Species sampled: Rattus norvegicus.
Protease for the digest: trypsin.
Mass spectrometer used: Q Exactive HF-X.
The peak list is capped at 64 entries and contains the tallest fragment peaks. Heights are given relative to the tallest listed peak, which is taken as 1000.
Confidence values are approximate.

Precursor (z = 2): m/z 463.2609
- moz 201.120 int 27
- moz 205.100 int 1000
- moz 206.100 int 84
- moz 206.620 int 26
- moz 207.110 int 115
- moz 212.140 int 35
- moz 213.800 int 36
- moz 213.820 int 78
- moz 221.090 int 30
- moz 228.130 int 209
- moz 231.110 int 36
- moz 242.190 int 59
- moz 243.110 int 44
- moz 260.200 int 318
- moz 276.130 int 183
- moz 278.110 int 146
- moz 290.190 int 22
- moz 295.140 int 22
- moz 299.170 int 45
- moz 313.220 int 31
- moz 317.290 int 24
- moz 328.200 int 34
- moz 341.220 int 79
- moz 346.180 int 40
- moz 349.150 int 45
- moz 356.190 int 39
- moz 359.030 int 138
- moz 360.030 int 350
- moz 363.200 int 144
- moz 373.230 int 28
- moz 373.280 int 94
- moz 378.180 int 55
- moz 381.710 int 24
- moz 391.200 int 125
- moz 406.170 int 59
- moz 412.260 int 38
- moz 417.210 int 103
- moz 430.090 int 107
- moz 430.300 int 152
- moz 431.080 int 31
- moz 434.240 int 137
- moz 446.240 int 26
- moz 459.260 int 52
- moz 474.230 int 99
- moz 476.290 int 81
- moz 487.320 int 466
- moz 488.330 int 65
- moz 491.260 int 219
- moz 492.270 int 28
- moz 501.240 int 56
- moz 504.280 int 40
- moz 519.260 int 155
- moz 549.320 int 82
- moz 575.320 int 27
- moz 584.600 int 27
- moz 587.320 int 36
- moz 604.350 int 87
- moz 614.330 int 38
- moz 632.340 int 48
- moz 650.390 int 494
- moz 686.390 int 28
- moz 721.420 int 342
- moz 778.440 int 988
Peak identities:
| m/z | ion |
|---|---|
| 260.20 | y2 +LK |
| 373.28 | y3 +L |
| 430.30 | y4 +G |
| 487.32 | y5 +G |
| 650.39 | y6 +Y |
| 721.42 | y7 +A |
| 778.44 | y8 +G |
| 205.10 | b2 +FG |
| 276.13 | b3 +A |
| 221.09 | internal-YG |
| 278.11 | internal-YGG |
| 349.15 | internal-GAYG |
Proposed peptides:
1. FGAYGGLLK	firm, 99%
Elemental formula: C45H68N10O11
Precursor mass error: +0.4 ppm
Share of listed intensity explained: 54%
Cleavages seen: 7 of 8
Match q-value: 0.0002
Taxon: Rattus norvegicus
Observed mass: 924.507 Da